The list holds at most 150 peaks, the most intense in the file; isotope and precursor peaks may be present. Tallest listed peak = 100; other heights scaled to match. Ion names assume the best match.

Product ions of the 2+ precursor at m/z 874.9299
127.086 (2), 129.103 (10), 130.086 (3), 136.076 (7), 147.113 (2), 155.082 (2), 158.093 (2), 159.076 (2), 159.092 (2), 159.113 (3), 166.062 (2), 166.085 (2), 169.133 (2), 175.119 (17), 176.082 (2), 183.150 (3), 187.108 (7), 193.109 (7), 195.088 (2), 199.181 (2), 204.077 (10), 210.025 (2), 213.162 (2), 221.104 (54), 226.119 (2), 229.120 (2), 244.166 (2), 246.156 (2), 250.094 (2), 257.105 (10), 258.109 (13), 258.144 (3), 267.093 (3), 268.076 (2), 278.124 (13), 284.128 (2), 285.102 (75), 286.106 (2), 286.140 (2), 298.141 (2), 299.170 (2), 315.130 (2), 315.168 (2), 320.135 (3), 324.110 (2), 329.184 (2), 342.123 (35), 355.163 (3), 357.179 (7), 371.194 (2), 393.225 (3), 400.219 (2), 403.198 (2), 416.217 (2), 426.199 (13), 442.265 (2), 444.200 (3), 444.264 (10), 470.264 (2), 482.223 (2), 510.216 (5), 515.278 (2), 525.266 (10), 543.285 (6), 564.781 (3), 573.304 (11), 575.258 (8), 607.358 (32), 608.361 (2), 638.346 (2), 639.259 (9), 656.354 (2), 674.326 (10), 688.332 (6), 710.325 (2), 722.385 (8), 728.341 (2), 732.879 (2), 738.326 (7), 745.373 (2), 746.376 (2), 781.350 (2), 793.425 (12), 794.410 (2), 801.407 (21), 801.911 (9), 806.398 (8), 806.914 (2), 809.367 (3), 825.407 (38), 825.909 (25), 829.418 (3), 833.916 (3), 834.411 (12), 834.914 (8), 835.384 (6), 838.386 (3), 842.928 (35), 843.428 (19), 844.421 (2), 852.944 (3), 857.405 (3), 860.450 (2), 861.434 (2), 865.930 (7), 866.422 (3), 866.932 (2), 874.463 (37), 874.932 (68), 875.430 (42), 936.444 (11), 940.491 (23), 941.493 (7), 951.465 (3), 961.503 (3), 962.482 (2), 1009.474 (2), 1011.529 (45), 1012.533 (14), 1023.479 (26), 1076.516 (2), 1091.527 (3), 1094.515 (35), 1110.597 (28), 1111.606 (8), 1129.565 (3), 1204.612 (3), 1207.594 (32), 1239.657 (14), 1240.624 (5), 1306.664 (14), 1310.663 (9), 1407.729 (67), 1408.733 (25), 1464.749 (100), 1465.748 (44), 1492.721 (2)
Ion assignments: 127.086 is int GP-CO; 155.082 is int GP; 158.093 is y1-NH3; 175.119 is y1; 195.088 is int HG; 221.104 is b2-CH4SO; 226.119 is int GPA; 229.120 is int EV; 246.156 is y2; 257.105 is a2; 267.093 is b2-H2O; 278.124 is b3-CH4SO; 285.102 is b2; 286.106 is b2 13C; 298.141 is int PAE; 324.110 is b3-H2O; 342.123 is b3; 355.163 is int GPAE; 371.194 is int AEVA; 393.225 is y3; 510.216 is b5; 575.258 is b6-CH4SO; 607.358 is y5; 608.361 is y5 13C; 639.259 is b6; 674.326 is b7-CH4SO; 722.385 is y6; 732.879 is y14²⁺; 738.326 is b7; 793.425 is y7; 801.407 is y15²⁺; 801.911 is y15²⁺ 13C; 809.367 is b8; 842.928 is precursor-CH4SO²⁺; 843.428 is precursor-CH4SO²⁺ 13C; 865.930 is precursor-H2O²⁺; 874.932 is precursor²⁺; 875.430 is precursor²⁺ 13C; 940.491 is y8; 941.493 is y8 13C; 1011.529 is y9; 1012.533 is y9 13C; 1110.597 is y10; 1111.606 is y10 13C; 1407.729 is y13; 1408.733 is y13 13C; 1464.749 is y14; 1465.748 is y14 13C
Matches:
- M(+15.99)HGPAEVAFADTLFAR 99%
Chemical formula: C78H117N21O23S; Share of listed intensity explained: 63%; Backbone bonds with an ion: 13 of 15; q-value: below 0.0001; Protein match: Malate synthase G (glcB, A0AA89CFB9); Location: 391-406
Likely co-fragmented peptide: SVAGEVIASTFDEPATR (2+, m/z 875.44): 187.108 is b2; 258.144 is b3; 315.168 is b4; 573.304 is y5; 688.332 is y6; 936.444 is y8; 1023.479 is y9; 1094.515 is y10; 1207.594 is y11; 1306.664 is y12; 1492.721 is y14

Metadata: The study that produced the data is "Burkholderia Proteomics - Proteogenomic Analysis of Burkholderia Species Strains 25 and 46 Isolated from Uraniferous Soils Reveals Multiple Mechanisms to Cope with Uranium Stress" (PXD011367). The sample under study is from Burkholderia sp. H5.7(2011). The sample: strain: SRS-46; genome: SAMN08567954; material: cells; treatment: untreated (no uranium); dose: 0 µM uranium; time: 1 day; medium: 4 M medium with 0.04% yeast extract. Digested with trypsin. Spectra from Q Exactive.